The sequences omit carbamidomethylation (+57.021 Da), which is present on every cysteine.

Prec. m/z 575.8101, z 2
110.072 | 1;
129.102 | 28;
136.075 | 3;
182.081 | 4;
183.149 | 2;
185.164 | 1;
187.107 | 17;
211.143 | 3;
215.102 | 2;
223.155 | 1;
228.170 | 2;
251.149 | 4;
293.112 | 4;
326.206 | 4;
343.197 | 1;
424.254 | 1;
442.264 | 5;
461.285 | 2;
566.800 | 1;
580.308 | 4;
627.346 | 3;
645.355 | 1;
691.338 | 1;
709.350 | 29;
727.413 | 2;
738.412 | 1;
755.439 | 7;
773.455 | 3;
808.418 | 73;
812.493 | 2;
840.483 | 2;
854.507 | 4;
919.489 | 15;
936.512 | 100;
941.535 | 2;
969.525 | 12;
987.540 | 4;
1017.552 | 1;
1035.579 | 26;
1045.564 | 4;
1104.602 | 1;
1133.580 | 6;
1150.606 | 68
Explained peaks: 182.081 (y1) | 580.308 (y4) | 709.350 (y5) | 808.418 (y6) | 936.512 (y7) | 1035.579 (y8) | 215.102 (b2) | 343.197 (b3) | 442.264 (b4) | 727.413 (b6) | 969.525 (b8) | 293.112 (y2-18) | 691.338 (y5-18) | 919.489 (y7-17) | 424.254 (b4-18) | 187.107 (a2) | 941.535 (a8) | 566.800 (p-18(2+)) | 1150.606 (p) | 228.170 (int VK) | 136.075 (Y immonium)
Leading candidate: DVKVERIEY
How sure: confident, 99%
Modifications: none | Elemental formula: C51H83N13O17 | Monoisotopic mass: 1149.6030 Da | Share of listed intensity explained: 81% | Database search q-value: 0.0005

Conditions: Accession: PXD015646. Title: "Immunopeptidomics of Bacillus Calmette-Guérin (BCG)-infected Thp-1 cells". No protease digestion was performed before the peptides were measured. Acquisition instrument: Orbitrap Fusion Lumos.